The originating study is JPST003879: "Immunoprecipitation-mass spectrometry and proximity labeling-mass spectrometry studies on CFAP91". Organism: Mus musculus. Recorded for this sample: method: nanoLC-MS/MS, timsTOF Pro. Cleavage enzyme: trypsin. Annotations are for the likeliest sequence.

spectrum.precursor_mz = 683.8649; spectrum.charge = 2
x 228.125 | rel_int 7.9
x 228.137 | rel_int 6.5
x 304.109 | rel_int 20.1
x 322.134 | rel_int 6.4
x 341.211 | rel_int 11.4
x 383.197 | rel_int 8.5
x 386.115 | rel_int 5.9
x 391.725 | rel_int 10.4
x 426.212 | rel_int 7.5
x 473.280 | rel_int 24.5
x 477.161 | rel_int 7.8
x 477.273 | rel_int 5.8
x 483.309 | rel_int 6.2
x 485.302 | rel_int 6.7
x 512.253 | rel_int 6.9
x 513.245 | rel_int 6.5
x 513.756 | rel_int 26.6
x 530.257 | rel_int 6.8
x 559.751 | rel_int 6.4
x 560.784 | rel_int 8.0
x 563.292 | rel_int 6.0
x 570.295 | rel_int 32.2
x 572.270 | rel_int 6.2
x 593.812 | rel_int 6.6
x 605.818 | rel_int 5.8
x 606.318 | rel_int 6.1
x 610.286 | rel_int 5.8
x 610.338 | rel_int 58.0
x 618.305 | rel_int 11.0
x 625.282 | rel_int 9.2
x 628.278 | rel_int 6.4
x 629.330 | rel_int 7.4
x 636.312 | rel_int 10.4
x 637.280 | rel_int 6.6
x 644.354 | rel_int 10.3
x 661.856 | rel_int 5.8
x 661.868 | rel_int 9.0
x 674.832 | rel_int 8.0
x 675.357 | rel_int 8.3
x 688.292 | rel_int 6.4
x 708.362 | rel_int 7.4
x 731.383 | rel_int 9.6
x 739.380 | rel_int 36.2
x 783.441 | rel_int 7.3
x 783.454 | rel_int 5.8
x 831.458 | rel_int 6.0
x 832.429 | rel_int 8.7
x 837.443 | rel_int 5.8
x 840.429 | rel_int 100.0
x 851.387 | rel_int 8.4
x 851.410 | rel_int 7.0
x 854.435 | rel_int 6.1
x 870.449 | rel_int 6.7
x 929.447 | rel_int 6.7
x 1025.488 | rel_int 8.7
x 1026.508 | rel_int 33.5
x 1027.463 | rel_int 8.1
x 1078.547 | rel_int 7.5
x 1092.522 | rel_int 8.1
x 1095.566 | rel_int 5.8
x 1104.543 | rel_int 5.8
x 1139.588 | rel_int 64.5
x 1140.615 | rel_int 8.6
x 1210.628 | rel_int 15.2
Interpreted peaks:
m/z 473.28: y4+
m/z 610.34: y5+ +H
m/z 739.38: y6+ +E
m/z 840.43: y7+ +T
m/z 1026.51: y8+ +W
m/z 513.76: y8++
m/z 1139.59: y9+ +L
m/z 570.30: y9++
m/z 1210.63: y10+ +A
m/z 605.82: y10++
m/z 530.26: internal-LWTE
m/z 606.32: y10++ isotope
Plausible peptides:
1. [Carbamidomethyl]-VALWTEHGQLR 0.80
Precursor neutral mass: 1365.715 Da